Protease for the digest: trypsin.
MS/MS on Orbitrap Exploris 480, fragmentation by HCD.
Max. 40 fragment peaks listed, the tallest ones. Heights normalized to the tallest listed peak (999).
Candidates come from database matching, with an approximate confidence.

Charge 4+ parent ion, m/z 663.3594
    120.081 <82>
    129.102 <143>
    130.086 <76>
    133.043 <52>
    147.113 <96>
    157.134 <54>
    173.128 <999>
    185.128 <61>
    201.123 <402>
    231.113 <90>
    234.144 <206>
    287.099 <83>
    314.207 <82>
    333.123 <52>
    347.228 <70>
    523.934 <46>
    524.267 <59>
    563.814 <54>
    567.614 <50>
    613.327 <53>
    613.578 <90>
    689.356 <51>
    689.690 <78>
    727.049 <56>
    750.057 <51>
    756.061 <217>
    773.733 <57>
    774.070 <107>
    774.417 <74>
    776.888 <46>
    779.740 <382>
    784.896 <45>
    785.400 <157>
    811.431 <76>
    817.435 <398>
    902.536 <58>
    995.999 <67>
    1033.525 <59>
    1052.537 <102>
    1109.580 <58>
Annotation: 147.113 -> y1 | 234.144 -> y2 | 347.228 -> y3 | 902.536 -> y8 | 563.814 -> y10(2+) | 1033.525 -> y18(2+) | 689.356 -> y18(3+) | 727.049 -> y19(3+) | 756.061 -> y20(3+) | 779.740 -> y21(3+) | 817.435 -> y22(3+) | 613.327 -> y22(4+) | 201.123 -> b2 | 314.207 -> b3 | 129.102 -> y1-H2O | 130.086 -> y1-NH3 | 173.128 -> a2 | 157.134 -> internal-LA-CO | 185.128 -> internal-LA | 613.578 -> y22(4+) 13C | 689.690 -> y18(3+) 13C
Assignment: SLLASLHTSRSAYHSHKDQALLSK
Confidence in the match: 0.90
Mods: none; Formula: C115H188N36O36; Calculated monoisotopic mass: 2649.3987 Da; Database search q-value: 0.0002; Neutral mass: 2649.408 Da; Residues whose order the peaks leave open: S1-L2, H7-H14, S15-H16, K17-L21